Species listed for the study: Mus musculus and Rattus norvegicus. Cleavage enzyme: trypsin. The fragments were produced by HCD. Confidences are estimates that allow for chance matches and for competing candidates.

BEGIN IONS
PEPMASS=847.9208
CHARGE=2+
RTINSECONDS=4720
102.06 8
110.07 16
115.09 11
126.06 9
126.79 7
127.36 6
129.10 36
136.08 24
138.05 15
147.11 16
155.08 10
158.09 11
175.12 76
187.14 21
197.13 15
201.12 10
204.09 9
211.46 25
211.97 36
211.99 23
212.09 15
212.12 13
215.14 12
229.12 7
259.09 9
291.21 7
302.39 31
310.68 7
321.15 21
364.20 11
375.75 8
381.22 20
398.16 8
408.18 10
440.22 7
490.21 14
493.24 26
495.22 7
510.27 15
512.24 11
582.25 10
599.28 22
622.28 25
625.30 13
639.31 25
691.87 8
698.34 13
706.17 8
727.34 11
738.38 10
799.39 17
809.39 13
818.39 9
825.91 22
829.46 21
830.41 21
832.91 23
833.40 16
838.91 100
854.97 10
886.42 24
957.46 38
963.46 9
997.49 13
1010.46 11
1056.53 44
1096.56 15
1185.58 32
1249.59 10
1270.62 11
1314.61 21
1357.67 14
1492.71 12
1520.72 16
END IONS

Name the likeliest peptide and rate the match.
(pyro)-QIREEVASTVSSSYR - 99%

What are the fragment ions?
102.06 imm. E
136.08 imm. Y
158.09 y1-NH3
175.12 y1
197.13 a2
201.12 internal TV
229.12 internal EV
259.09 internal EE
321.15 y2-NH3
364.20 b3-NH3
381.22 b3
408.18 y3-NH3
440.22 b8-NH3 2+
493.24 b4-NH3
495.22 y4-NH3
510.27 b4
512.24 y4
582.25 y5-NH3
599.28 y5
622.28 b5-NH3
639.31 b5
698.34 y6
727.34 y13-NH3 2+
738.38 b6
799.39 y7
838.91 parent-H2O 2+
886.42 y8
957.46 y9
997.49 b9
1056.53 y10
1096.56 b10
1185.58 y11
1270.62 b12
1314.61 y12
1357.67 b13
1492.71 a14
1520.72 b14

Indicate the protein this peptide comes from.
Microtubule-associated protein 6 (Map6, Q7TSJ2, Mus musculus), residues 417 to 431.